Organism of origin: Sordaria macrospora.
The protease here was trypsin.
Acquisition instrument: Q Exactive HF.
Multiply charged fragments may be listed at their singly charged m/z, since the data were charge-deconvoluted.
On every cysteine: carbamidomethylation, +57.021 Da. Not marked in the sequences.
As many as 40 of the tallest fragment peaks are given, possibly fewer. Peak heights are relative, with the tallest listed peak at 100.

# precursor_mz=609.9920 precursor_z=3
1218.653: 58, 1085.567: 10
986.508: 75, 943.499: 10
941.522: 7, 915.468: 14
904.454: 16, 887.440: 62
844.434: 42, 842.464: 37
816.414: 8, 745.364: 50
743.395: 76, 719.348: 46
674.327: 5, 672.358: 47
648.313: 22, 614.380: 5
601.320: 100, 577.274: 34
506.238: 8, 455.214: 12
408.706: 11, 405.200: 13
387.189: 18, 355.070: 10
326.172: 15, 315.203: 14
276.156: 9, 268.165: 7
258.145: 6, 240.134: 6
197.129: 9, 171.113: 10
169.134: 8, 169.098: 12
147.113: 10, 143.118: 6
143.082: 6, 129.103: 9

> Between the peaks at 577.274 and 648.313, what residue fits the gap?
The observed gap, 71.039, agrees with the residue mass of alanine (A), 71.037.

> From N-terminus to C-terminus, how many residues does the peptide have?
Residues: 19.

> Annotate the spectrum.
129.103: y1-H2O, 143.082: b2, 143.118: AV-CO internal, 147.113: y1, 169.098: AP internal, 169.134: PV-CO internal, 171.113: AV internal, 197.129: PV internal, 240.134: b3, 258.145: y2-H2O, 268.165: PAV internal, 276.156: y2, 326.172: PVE internal, 387.189: y3-H2O, 405.200: y3, 408.706: b9 2+, 455.214: PVEE internal, 506.238: PAEHA internal, 577.274: b6, 601.320: y5, 648.313: b7, 672.358: y6, 719.348: b8, 743.395: y7, 842.464: y8, 887.440: b10, 986.508: b11, 1085.567: b12

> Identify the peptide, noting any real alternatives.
{"AAPAEHAAPAVVAAPVEEK": "99%"}

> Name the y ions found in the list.
y1, y2, y3, y5, y6, y7 and y8.

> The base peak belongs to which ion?
Peak m/z 601.320 -> y5: the last 5 residues (PVEEK), charge 1+.